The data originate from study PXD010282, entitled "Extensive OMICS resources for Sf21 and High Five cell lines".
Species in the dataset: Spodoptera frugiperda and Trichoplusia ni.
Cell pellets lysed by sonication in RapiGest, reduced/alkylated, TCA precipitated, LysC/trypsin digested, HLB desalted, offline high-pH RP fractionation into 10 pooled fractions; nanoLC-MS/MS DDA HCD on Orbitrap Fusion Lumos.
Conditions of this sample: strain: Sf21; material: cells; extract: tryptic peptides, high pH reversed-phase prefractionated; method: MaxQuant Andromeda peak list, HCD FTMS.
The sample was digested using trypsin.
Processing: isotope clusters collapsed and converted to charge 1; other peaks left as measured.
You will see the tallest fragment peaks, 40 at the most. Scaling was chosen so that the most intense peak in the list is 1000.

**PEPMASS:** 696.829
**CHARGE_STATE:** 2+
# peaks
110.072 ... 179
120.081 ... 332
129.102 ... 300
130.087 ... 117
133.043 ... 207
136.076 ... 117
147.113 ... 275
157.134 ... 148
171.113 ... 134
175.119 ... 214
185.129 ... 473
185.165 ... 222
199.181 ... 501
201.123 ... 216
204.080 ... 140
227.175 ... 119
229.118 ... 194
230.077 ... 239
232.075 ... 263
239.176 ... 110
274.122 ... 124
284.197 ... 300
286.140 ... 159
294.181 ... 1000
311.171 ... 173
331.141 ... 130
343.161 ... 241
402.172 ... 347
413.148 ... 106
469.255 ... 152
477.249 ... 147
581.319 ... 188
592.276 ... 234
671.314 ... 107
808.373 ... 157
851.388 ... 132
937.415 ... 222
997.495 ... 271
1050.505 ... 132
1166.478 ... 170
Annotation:
- 110.07: H immonium
- 120.08: F immonium
- 175.12: y1
- 230.08: b2
- 343.16: b3
- 469.26: y3
- 671.31: y5
- 808.37: y6
- 937.42: y7
- 1050.51: y8
Call: NDLIEHSDFFR (confidence 99%)
PTMs: none | Elemental formula: C62H89N17O20 | Monoisotopic mass: 1391.6470 Da | Observed mass: 1391.643 Da